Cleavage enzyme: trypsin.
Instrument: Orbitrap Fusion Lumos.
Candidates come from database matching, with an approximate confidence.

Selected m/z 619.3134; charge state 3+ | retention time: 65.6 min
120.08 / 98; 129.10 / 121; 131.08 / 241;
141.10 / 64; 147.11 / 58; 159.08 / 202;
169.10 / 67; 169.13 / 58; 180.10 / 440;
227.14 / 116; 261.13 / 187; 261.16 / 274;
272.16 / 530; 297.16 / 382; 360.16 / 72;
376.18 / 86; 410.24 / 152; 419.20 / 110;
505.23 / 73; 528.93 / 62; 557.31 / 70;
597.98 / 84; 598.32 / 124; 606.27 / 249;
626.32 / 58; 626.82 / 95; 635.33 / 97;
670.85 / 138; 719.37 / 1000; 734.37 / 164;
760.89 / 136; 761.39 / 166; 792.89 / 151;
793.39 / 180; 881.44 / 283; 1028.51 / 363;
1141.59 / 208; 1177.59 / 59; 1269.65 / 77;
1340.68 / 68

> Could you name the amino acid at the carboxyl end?
K, that is, lysine.

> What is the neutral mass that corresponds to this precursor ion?
Take the m/z, subtract 1.00728, multiply what remains by 3, and you get 1854.918 Da.

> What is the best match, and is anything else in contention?
SALM[Oxidation]PAQLFFKTEDGGK 99%

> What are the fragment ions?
{"120.08": "imm F", "129.10": "y1-H2O", "131.08": "y3++", "141.10": "internal-PA-CO", "147.11": "y1", "159.08": "b2", "169.10": "internal-PA", "261.13": "internal-LM[Oxidation]", "261.16": "y3", "272.16": "b3", "297.16": "internal-PAQ", "376.18": "y4", "410.24": "internal-PAQL", "419.20": "b4", "505.23": "y5", "528.93": "y14+++", "557.31": "internal-PAQLF", "597.98": "parent-CH4SO+++", "598.32": "parent-CH4SO+++ iso1", "606.27": "y6", "626.32": "y11-H2O++", "626.82": "y11-NH3++", "635.33": "y11++", "670.85": "y12++", "719.37": "y13++", "734.37": "y7", "760.89": "y14-CH4SO++", "761.39": "y14-CH4SO++ iso1", "792.89": "y14++", "793.39": "y14++ iso1", "881.44": "y8", "1028.51": "y9", "1141.59": "y10", "1269.65": "y11", "1340.68": "y12"}